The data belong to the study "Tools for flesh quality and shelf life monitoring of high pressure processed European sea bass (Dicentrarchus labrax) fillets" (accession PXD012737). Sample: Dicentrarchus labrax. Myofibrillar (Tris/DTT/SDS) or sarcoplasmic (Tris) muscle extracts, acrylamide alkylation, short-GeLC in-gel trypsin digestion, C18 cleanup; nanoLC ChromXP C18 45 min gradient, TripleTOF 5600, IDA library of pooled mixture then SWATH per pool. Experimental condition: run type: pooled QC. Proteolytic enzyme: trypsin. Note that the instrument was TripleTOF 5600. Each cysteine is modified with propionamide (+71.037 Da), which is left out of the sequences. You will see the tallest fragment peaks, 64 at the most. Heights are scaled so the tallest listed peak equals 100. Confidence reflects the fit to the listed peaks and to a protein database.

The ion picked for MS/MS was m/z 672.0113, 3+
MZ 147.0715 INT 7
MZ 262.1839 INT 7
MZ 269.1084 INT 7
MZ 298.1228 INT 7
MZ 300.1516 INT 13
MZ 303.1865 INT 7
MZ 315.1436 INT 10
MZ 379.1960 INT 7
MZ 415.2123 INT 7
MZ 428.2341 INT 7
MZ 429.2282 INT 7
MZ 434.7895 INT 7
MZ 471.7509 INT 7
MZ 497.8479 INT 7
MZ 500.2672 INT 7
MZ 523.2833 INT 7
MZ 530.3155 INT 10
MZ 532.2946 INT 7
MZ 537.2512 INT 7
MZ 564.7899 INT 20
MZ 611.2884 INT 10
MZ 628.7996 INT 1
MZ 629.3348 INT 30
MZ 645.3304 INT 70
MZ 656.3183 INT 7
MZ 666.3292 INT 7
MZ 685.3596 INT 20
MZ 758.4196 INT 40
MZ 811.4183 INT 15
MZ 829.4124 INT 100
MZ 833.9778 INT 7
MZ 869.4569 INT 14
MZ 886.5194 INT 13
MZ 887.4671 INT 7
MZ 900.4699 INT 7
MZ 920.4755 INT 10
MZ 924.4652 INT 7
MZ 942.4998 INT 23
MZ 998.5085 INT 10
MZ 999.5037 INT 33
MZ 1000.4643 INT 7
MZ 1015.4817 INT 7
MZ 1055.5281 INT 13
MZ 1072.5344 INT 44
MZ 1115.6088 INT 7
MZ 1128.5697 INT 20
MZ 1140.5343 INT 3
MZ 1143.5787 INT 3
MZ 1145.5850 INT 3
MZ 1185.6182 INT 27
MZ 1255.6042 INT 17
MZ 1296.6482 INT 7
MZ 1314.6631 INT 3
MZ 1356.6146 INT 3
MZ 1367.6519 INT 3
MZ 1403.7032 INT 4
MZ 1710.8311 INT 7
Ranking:
  KQADSVAELGEQIDNLQR (0.99)
Modifications: none
Theoretical neutral mass: 2013.0127 Da
Error: -0.3 ppm
Intensity explained: 69%
Bonds covered: 10 of 17
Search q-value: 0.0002
Fragment ions: 829.4124 = b8, 645.3304 = y5, 1072.5344 = y9, 758.4196 = y6, 999.5037 = b10, 629.3348 = b6, 1185.6182 = y10, 942.4998 = b9, 564.7899 = b11(2+), 685.3596 = b13(2+), 1128.5697 = b11, 869.4569 = y7-17, 1055.5281 = y9-17, 530.3155 = y4, 920.4755 = b17(2+), 998.5085 = y8-17, 415.2123 = b8(2+), 471.7509 = b9(2+), 500.2672 = b10(2+), 666.3292 = p-17(3+), 924.4652 = b9-18, 1296.6482 = y11-18, 1314.6631 = y11, 628.7996 = b12(2+)